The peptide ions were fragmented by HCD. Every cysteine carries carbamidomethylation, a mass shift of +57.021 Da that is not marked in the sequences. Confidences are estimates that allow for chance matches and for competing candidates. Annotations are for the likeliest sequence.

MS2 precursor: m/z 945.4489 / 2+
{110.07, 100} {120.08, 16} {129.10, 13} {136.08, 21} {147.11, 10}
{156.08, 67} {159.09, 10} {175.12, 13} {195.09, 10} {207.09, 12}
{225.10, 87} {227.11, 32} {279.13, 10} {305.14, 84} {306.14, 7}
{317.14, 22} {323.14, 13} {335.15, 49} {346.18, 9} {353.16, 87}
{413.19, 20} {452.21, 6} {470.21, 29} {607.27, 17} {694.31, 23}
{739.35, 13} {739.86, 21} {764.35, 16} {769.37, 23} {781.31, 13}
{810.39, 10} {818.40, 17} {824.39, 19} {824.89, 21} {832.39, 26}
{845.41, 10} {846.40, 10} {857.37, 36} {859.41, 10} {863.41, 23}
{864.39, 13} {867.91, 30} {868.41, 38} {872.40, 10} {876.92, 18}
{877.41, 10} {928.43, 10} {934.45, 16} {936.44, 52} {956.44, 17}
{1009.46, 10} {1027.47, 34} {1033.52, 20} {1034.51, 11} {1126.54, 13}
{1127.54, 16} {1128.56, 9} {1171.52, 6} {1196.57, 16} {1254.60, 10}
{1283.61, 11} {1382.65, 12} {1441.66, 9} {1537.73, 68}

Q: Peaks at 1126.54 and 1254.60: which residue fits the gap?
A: The gap comes to 128.06. The residue that fits is glutamine (Q), residue mass 128.06.

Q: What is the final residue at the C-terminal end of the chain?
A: Histidine, symbol H.

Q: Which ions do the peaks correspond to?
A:
156.08 y1
227.11 y2
413.19 y3
470.21 y4
607.27 y5
694.31 y6
857.37 y7
956.44 y8
1027.47 y9
1126.54 y10
1254.60 y11
1537.73 y13
769.37 y13^2
876.92 y15^2
225.10 b2
353.16 b3
764.35 b6
863.41 b7
934.45 b8
1033.52 b9
1283.61 b11
739.35 b13^2
832.39 b14^2
867.91 b15^2
452.21 y4-18
1009.46 y9-18
824.39 y14-18^2
824.89 y14-17^2
868.41 y15-17^2
207.09 b2-18
335.15 b3-18
845.41 b7-18
846.40 b7-17
936.44 precursor-18^2
195.09 HG internal
110.07 immonium H
136.08 immonium Y
159.09 immonium W
739.86 b13^2 M+1
1127.54 y10 M+1

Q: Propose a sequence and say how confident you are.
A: HSQPWQVAVYSHGWAH - 99%

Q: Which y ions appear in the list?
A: y1, y2, y3, y4, y5, y6, y7, y8, y9, y10, y11, y13 and y15.

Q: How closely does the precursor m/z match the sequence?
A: The calculated value is m/z 945.4452, and the resulting error is +4.0 ppm.

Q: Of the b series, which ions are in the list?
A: b2, b3, b6, b7, b8, b9, b11, b13, b14 and b15.